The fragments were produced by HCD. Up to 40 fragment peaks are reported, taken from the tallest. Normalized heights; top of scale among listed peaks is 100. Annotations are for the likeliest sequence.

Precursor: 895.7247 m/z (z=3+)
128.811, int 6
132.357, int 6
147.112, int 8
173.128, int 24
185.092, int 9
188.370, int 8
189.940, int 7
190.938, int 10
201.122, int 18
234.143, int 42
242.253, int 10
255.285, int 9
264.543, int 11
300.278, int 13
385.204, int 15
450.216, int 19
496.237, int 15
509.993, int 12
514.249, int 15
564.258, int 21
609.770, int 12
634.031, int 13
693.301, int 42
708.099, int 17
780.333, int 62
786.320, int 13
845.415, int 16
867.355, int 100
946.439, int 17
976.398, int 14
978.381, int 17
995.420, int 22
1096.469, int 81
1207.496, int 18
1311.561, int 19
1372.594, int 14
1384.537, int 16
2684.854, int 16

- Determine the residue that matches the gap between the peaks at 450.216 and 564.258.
  Measured gap 114.042 versus residue mass 114.043: a match to asparagine (N).

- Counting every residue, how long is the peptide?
  26 amino acid residues.

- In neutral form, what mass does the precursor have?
  2684.152 Da, i.e. (m/z − 1.00728) × 3.

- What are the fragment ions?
  147.11	y1
234.14	y2
450.22	y4
564.26	y5
693.30	y6
780.33	y7
867.36	y8
995.42	y9
1096.47	y10
1311.56	y12
201.12	b2
946.44	b10
1207.50	y11-NH3
976.40	y18-NH3++
385.20	b4-H2O
514.25	b5-H2O
173.13	a2

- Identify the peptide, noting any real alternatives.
  SLTTEGGAQTDGQQSQTQSSENSESK (99%)

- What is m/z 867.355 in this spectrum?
  Identity of m/z 867.355: y8 - the last 8 residues (SSENSESK), charge 1+.

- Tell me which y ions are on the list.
  y1, y2, y4, y5, y6, y7, y8, y9, y10 and y12.

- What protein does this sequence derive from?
  RNA binding protein fox-1 homolog 2 (RBFOX2, O43251), residues 92 to 117.